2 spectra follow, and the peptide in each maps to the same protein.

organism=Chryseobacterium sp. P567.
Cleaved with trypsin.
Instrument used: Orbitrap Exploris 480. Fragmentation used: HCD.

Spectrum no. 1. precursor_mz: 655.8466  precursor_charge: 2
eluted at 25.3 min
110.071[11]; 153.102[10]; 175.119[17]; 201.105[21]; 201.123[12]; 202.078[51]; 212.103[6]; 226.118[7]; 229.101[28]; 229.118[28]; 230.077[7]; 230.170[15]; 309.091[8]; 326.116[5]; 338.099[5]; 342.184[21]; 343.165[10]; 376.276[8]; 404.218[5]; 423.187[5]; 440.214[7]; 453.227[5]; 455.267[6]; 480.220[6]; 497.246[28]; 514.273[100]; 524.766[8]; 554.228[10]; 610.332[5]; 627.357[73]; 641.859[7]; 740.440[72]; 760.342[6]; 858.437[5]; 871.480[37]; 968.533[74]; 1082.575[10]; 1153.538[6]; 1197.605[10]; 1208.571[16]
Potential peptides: {"IDNPMILPQNR": "very strong"}
Marked peaks:
mz,ion
175.119,y1
201.105,int. PM-CO
201.123,a2
212.103,int. NP
226.118,int. PQ
229.101,int. PM
229.118,b2
230.077,int. DN
342.184,int. PMI
343.165,b3
423.187,b4-NH3
440.214,b4
455.267,int. PMIL
497.246,y4-NH3
514.273,y4
554.228,b5-NH3
610.332,y5-NH3
627.357,y5
740.440,y6
871.480,y7
968.533,y8
1082.575,y9
1197.605,y10

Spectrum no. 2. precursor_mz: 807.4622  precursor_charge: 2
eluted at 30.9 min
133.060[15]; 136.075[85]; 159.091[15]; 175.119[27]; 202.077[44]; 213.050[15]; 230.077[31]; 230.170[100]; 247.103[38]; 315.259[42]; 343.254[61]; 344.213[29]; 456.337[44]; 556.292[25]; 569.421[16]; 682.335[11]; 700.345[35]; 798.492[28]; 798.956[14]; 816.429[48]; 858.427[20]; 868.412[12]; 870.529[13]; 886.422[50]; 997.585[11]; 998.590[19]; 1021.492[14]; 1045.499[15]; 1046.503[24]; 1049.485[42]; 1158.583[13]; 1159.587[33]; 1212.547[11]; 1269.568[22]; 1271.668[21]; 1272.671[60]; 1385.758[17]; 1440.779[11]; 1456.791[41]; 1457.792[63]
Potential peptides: {"(tmt)-ILLNDAQVTGGQR": "very strong"}
Marked peaks:
mz,ion
175.119,y1
230.170,whole tag
315.259,a1
343.254,b1
456.337,b2
569.421,b3
798.492,b5
816.429,y8
997.585,b7
1045.499,y10
1158.583,y11
1271.668,y12

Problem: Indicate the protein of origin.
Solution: Cell surface protein SprA (sprA, A0A411DU86, Chryseobacterium indologenes).